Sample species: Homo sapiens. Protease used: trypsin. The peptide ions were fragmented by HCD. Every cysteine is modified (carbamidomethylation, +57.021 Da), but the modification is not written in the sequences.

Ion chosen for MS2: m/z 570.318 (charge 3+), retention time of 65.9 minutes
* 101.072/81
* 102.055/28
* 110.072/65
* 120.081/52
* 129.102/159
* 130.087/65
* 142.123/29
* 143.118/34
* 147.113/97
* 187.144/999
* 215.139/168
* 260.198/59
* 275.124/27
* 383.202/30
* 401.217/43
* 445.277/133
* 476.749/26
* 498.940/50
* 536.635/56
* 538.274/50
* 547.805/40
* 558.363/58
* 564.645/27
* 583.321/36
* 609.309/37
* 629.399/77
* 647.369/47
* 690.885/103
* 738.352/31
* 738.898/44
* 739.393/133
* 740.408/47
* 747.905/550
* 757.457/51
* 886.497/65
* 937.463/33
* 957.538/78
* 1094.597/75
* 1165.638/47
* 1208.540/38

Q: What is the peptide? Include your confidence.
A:
- TINSKAHAEQAIGQLK	99%

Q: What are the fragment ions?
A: 147.113 [y1], 260.198 [y2], 445.277 [y4], 558.363 [y5], 629.399 [y6], 757.457 [y7], 886.497 [y8], 957.538 [y9], 1094.597 [y10], 547.805 [y10^2], 1165.638 [y11], 583.321 [y11^2], 647.369 [y12^2], 690.885 [y13^2], 747.905 [y14^2], 498.940 [y14^3], 536.635 [y15^3], 215.139 [b2], 476.749 [b9^2], 129.102 [y1-18], 130.087 [y1-17], 738.898 [y14-18^2], 739.393 [y14-17^2], 187.144 [a2], 564.645 [prec-17^3], 401.217 [internal NSKA], 101.072 [immonium Q], 102.055 [immonium E], 110.072 [immonium H]